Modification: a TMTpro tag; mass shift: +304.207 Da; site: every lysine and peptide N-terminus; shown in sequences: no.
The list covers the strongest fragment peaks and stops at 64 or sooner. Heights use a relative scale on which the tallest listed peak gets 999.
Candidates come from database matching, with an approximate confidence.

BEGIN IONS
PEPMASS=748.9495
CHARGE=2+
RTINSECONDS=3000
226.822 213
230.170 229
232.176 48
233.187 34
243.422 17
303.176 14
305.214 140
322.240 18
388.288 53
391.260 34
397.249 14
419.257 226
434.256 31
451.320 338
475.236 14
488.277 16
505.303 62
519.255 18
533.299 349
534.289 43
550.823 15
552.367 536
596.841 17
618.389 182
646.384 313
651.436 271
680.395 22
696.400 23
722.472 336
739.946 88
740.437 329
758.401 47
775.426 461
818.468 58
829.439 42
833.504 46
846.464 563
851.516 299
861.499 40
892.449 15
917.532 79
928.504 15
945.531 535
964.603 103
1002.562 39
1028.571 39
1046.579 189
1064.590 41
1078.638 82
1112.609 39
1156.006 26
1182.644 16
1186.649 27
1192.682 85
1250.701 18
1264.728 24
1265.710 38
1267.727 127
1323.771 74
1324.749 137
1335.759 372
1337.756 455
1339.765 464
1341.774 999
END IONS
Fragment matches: 451.32 [y1], 552.37 [y2], 651.44 [y3], 722.47 [y4], 851.52 [y5], 964.60 [y6], 1078.64 [y7], 419.26 [b1], 533.30 [b2], 646.38 [b3], 775.43 [b4], 846.46 [b5], 945.53 [b6], 1046.58 [b7], 833.50 [y5-H2O], 758.40 [b4-NH3], 829.44 [b5-NH3], 928.50 [b6-NH3], 1028.57 [b7-H2O], 391.26 [a1], 505.30 [a2], 618.39 [a3], 818.47 [a5], 917.53 [a6], 739.95 [p-H2O^2+], 740.44 [p-NH3^2+], 305.21 [intact tag]
Top candidate: NNIEAVTK
Est. probability: 99%
Modifications: only the fixed ones; Formula: C53[13C]14H115N13[15N]4O20; Mass error: -0.7 ppm; Observed mass: 1495.884 Da; Order not shown by the fragments: none

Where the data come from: The peptides result from digestion with trypsin. Source instrument: Orbitrap Fusion Lumos.